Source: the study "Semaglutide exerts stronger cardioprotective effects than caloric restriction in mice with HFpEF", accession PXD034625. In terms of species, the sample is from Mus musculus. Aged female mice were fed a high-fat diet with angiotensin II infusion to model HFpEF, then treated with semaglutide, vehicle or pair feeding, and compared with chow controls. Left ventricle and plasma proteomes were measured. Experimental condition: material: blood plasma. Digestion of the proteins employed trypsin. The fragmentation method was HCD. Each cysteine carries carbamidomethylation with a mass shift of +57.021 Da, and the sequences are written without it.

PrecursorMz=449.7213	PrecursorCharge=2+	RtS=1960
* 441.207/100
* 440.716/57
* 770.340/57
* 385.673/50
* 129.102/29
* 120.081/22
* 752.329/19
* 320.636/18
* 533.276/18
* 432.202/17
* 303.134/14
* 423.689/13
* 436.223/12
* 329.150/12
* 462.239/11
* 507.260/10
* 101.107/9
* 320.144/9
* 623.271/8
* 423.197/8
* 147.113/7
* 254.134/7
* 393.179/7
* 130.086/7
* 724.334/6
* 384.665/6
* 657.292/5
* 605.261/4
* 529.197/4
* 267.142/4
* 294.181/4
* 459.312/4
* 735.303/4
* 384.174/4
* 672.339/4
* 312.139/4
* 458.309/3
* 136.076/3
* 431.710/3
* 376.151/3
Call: not identified